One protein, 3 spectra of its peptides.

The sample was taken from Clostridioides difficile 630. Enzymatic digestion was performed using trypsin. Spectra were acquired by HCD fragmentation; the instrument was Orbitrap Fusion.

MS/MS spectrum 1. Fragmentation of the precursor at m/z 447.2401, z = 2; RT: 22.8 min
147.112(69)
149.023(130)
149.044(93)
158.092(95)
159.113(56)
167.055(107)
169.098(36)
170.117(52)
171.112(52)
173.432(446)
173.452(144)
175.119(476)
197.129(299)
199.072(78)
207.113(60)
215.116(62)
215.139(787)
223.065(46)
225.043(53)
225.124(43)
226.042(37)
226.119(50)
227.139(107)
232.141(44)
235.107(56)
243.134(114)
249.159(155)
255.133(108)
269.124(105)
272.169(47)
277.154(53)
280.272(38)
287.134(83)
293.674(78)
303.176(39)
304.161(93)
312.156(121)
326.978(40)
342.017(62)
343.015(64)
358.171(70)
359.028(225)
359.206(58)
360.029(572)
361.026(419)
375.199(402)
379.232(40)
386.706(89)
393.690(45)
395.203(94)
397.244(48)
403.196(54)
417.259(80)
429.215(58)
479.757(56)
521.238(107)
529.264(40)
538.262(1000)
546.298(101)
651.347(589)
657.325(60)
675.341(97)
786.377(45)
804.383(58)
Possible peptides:
1) EIIYAER - very high
Assignments:
158.092  y1-NH3
175.119  y1
207.113  internal YA-CO
215.139  a2
225.124  b2-H2O
235.107  internal YA
243.134  b2
249.159  internal IY-CO
277.154  internal IY
287.134  y2-NH3
304.161  y2
358.171  y3-NH3
375.199  y3
521.238  y4-NH3
538.262  y4
651.347  y5

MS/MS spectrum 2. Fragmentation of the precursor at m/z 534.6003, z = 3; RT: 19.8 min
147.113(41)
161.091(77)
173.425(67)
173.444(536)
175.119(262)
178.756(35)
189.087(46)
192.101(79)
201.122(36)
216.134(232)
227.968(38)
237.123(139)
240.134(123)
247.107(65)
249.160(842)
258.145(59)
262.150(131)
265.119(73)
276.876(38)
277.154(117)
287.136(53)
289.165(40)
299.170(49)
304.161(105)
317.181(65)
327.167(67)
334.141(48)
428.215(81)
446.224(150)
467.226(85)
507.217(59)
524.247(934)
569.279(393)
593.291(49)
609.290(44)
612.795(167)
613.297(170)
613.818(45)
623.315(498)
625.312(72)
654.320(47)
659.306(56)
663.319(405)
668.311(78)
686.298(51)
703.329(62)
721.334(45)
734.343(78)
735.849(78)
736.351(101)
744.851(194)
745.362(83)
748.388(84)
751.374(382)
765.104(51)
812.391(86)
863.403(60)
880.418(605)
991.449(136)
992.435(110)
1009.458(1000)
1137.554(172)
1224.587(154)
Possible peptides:
1) IYTSKEEQVGYER - very high
Assignments:
161.091  internal TS-CO
175.119  y1
189.087  internal TS
216.134  internal SK
237.123  internal YT-CO
240.134  internal KE-H2O
247.107  internal YT-H2O
249.160  a2
258.145  internal KE
265.119  internal YT
277.154  b2
287.136  y2-NH3
299.170  internal TSK-H2O
304.161  y2
317.181  internal TSK
446.224  internal TSKE
467.226  y3
507.217  y4-NH3
524.247  y4
569.279  y9 2+
612.795  y10 2+
613.297  y10 2+ iso1
623.315  y5
654.320  y11-H2O 2+
663.319  y11 2+
734.343  y6-NH3
735.849  y12-H2O 2+
736.351  y12-H2O 2+ iso1
744.851  y12 2+
751.374  y6
880.418  y7
991.449  y8-H2O
992.435  y8-NH3
1009.458  y8
1137.554  y9
1224.587  y10

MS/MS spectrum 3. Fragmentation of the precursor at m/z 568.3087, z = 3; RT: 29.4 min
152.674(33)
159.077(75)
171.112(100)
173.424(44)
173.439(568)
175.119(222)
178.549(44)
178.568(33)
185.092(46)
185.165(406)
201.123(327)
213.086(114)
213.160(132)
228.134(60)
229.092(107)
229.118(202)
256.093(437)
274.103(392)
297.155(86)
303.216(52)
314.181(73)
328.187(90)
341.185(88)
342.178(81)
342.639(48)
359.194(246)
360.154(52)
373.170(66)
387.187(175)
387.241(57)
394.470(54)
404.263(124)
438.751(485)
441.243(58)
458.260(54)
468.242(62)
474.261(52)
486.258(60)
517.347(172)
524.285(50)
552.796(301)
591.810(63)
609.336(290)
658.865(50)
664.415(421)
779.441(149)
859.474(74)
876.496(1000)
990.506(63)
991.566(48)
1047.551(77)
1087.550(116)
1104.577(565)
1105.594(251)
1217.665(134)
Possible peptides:
1) GTDIVLGGNPDFLTKR - very high
Assignments:
159.077  b2
171.112  internal LG
175.119  y1
185.092  internal PD-CO
185.165  internal IV-CO
201.123  internal DI-CO
213.086  internal PD
213.160  internal IV
228.134  internal LGG
229.092  internal GGN
229.118  internal DI
256.093  b3-H2O
274.103  b3
303.216  y2
328.187  internal DIV
342.178  internal LGGN
359.194  a4
360.154  internal PDF
387.187  b4
387.241  y3-NH3
404.263  y3
438.751  y7 2+
458.260  a5
468.242  b5-H2O
486.258  b5
517.347  y4
524.285  y9 2+
552.796  y10 2+
609.336  y11 2+
658.865  y12 2+
664.415  y5
779.441  y6
859.474  y7-NH3
876.496  y7
1047.551  y9
1087.550  y10-NH3
1104.577  y10
1217.665  y11

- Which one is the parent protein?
  Protein translocase subunit SecA 1 (secA1, Q18CN0).

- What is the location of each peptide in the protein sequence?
  GTDIVLGGNPDFLTKR (489-504), EIIYAER (668-674), IYTSKEEQVGYER (751-763).

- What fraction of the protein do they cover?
  covered=36; length=891 residues; coverage=4%